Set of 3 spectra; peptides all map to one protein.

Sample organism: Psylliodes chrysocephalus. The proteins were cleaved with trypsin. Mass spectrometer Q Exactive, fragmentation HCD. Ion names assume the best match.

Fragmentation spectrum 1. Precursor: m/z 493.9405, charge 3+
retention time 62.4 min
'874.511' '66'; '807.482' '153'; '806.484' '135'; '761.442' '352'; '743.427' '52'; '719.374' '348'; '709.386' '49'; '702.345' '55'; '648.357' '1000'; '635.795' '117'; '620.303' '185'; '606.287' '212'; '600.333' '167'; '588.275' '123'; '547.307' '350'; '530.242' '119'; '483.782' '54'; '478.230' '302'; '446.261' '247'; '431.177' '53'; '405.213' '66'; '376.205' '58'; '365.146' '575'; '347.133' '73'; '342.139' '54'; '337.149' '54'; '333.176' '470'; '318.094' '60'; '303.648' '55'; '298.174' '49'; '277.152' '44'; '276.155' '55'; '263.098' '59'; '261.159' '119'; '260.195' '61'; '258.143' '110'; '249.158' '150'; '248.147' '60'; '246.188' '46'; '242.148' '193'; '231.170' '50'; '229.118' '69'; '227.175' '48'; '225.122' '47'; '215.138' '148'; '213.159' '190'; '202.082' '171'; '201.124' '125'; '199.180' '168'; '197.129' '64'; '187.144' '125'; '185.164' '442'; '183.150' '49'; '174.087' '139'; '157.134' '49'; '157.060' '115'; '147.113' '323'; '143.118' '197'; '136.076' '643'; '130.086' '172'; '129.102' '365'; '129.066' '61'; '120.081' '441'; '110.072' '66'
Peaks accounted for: 147.113 = y1+ +K | 276.155 = y2+ +E | 333.176 = y3+ +G | 446.261 = y4+ +I | 547.307 = y5+ +T | 648.357 = y6+ +T | 761.442 = y7+ +L | 202.082 = b2+ +NS | 365.146 = b3+ +Y | 478.230 = b4+ +I | 606.287 = b5+ +Q | 719.374 = b6+ +I | 129.102 = y1-H2O+ | 130.086 = y1-NH3+ | 258.143 = y2-H2O+ | 743.427 = y7-H2O+ | 347.133 = b3-H2O+ | 588.275 = b5-H2O+ | 702.345 = b6-NH3+ | 174.087 = a2+ | 337.149 = a3+ | 187.144 = internal-LT-CO | 197.129 = internal-LT-H2O | 199.180 = internal-IL-CO | 215.138 = internal-LT | 227.175 = internal-IL | 242.148 = internal-IQ | 249.158 = internal-YI-CO | 277.152 = internal-YI | 405.213 = internal-YIQ | 136.076 = imm. Y
Best candidate: NSYIQILTTIGEK, secure, 99%

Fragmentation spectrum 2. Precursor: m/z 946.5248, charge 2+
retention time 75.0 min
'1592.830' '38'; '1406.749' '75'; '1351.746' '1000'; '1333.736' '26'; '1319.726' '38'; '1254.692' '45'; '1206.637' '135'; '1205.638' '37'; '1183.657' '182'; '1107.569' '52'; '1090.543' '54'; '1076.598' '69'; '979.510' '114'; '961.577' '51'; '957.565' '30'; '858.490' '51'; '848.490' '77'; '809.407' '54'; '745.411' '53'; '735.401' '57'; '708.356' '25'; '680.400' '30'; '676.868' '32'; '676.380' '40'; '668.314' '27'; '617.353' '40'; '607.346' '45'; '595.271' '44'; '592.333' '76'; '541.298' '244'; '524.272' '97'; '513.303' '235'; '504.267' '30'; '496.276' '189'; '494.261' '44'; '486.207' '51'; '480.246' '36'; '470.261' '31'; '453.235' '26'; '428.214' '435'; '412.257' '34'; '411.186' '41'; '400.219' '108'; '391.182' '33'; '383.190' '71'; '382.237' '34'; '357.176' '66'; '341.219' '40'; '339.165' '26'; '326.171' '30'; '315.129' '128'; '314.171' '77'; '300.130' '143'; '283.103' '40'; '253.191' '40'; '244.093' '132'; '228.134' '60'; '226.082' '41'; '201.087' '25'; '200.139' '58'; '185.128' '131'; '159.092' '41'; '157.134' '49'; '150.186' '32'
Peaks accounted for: 391.182 = y3+ +DEK | 504.267 = y4+ +L | 617.353 = y5+ +L | 745.411 = y6+ +Q | 858.490 = y7+ +I | 957.565 = y8+ +V | 1183.657 = y10+ +PE | 592.333 = y10++ | 1254.692 = y11+ +A | 1351.746 = y12+ +P | 676.380 = y12++ | 185.128 = b2+ +LA | 314.171 = b3+ +E | 428.214 = b4+ +N | 541.298 = b5+ +I | 1333.736 = y12-H2O+ | 411.186 = b4-NH3+ | 524.272 = b5-NH3+ | 157.134 = a2+ | 400.219 = a4+ | 513.303 = a5+ | 200.139 = internal-NI-CO | 201.087 = internal-AE | 226.082 = internal-EN-H2O | 228.134 = internal-NI | 244.093 = internal-EN | 315.129 = internal-AEN | 326.171 = internal-PEV | 339.165 = internal-ENI-H2O | 341.219 = internal-VIQ | 357.176 = internal-ENI | 470.261 = internal-EVIQ | 494.261 = internal-PAPEV | 607.346 = internal-PAPEVI | 680.400 = internal-PEVIQL
Best candidate: LAENIPAPEVIQLLDEK, secure, 99%
Likely also present: NGQWSIVQGLTIDDFAK/2 at m/z 946.48, with 300.130 = b3+ | 480.246 = y4+ | 486.207 = b4+ | 595.271 = y5+ | 708.356 = y6+ | 809.407 = y7+ | 979.510 = y9+ | 1107.569 = y10+ | 1206.637 = y11+ | 1319.726 = y12+ | 1406.749 = y13+ | 1592.830 = y14+

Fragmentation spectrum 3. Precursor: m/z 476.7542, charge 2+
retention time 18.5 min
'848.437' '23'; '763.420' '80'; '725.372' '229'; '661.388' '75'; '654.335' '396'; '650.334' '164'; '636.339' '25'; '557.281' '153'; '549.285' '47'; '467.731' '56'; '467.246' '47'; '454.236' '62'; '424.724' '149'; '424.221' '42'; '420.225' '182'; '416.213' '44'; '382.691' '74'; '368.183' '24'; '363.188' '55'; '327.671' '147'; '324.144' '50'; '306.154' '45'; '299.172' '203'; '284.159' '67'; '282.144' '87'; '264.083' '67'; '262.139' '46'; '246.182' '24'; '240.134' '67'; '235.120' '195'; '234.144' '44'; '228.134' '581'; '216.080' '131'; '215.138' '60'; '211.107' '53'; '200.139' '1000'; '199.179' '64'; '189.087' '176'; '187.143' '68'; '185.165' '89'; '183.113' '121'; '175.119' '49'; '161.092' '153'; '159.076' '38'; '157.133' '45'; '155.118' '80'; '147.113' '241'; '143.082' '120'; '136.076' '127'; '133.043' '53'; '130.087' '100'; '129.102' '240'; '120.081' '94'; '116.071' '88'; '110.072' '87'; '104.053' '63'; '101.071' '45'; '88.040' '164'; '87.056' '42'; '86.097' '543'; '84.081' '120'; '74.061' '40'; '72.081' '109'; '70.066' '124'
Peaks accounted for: 147.113 = y1+ +K | 234.144 = y2+ +S | 420.225 = y3+ +W | 557.281 = y4+ +H | 654.335 = y5+ +P | 327.671 = y5++ | 725.372 = y6+ +A | 363.188 = y6++ | 228.134 = b2+ +NL | 299.172 = b3+ +A | 129.102 = y1-H2O+ | 130.087 = y1-NH3+ | 211.107 = b2-NH3+ | 282.144 = b3-NH3+ | 87.056 = a1+ | 200.139 = a2+ | 235.120 = internal-PH | 306.154 = internal-APH | 324.144 = internal-HW | 70.066 = imm. P | 84.081 = imm. K-NH3 | 86.097 = imm. L/I | 110.072 = imm. H
Best candidate: NLAPHWSK, secure, 99%

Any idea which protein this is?
Protein disulfide-isomerase A6 homolog (PSYICH_LOCUS4479, A0A9P0CPK9).

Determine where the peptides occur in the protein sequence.
NLAPHWSK (186-193), LAENIPAPEVIQLLDEK (258-274), NSYIQILTTIGEK (303-315).

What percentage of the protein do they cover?
Residue count: 38 covered of 427 total (9%).